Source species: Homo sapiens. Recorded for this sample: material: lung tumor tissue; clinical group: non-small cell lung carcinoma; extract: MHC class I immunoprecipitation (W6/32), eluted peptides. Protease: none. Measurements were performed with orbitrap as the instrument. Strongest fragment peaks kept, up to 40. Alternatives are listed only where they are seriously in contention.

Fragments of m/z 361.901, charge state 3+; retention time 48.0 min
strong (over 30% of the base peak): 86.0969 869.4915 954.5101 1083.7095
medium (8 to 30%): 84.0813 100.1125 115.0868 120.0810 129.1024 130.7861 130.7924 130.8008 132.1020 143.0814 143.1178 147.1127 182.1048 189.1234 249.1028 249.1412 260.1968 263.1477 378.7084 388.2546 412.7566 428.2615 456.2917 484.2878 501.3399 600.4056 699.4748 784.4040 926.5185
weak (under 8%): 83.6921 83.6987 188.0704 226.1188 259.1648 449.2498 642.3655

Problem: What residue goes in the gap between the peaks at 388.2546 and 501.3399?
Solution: The observed gap, 113.0853, agrees with the residue mass of leucine or isoleucine (L/I), 113.0841.

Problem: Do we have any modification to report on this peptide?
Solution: Negative.

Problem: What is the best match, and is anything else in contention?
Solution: AANKVVLQLK
Match confidence: 99%

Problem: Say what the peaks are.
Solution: {"147.1127": "y1", "260.1968": "y2", "388.2546": "y3", "501.3399": "y4", "600.4056": "y5", "699.4748": "y6", "143.0814": "b2", "484.2878": "b5", "412.7566": "b8(2+)", "129.1024": "y1-18", "115.0868": "a2", "456.2917": "a5", "84.0813": "imm(K-17)", "86.0969": "imm(L/I)"}

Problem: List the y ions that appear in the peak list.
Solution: y1, y2, y3, y4, y5 and y6.

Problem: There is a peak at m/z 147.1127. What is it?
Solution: The signal at m/z 147.1127 corresponds to y1, namely the last residue (K), charge 1+.